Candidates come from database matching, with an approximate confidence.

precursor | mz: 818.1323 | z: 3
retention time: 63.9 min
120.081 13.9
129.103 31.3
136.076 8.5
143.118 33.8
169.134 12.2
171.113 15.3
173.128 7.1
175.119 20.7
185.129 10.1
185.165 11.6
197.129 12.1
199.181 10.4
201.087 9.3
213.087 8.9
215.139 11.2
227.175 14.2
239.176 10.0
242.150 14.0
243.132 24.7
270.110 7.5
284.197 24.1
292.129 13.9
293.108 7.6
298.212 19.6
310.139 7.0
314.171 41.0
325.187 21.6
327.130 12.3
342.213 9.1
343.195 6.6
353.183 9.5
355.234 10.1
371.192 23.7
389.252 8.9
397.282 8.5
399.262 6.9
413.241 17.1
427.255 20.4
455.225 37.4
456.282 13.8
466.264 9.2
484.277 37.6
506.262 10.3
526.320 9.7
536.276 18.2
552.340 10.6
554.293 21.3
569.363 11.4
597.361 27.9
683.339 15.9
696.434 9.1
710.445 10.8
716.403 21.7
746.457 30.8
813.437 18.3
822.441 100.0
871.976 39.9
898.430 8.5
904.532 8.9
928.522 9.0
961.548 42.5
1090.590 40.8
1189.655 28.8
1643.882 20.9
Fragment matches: y16++ = 822.441, y9 = 961.548, internal IEA = 314.171, y10 = 1090.590, y17++ = 871.976, b5 = 484.277, internal PDGGK = 455.225, a2 = 143.118, y6 = 746.457, y11 = 1189.655, b6 = 597.361, internal IE = 243.132, b3 = 284.197, y14++ = 716.403, internal PDGGKV = 554.293, y16 = 1643.882, y1 = 175.119, internal IIEA = 427.255, internal ALL = 298.212, y16-H2O++ = 813.437, b4 = 413.241, b2 = 171.113, internal II = 227.175, immonium F = 120.081, a5 = 456.282, internal PDGG = 327.130, internal VP-CO = 169.134, internal VP = 197.129, a6 = 569.363, internal TL = 215.139, b7 = 710.445, internal II-CO = 199.181, internal AL = 185.129, internal EA = 201.087, b5-H2O = 466.264, internal GGKV = 342.213, y18++ = 928.522, y3 = 389.252, y8 = 904.532, internal PD = 213.087, internal ALLV = 397.282, internal PDG = 270.110
Best match: GIIEALLVPDGGKVEGGTPLFTLR
Confidence in the match: 99%
Modifications: none
Chemical formula: C112H186N28O33
Precursor error: +0.6 ppm
Bond coverage: 15 of 23
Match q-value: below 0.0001
Protein's organism: Mus musculus
Observed mass: 2451.375 Da
Order not fixed by the main ion series: G1-I2, P9-D10, G11-K13, G17-T18, P19-F21, T22-L23

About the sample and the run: The sample was taken from Mus musculus. Kidney mitochondrial membranes (20 µg) digested with trypsin in 0.5% deoxycholate for 48 h; deoxycholate removed by ethyl acetate extraction; nano C18 reverse-phase LC, 84 min gradient; Q Exactive Plus, HCD top-10 DDA, label-free. Proteolytic enzyme: trypsin. These are HCD spectra.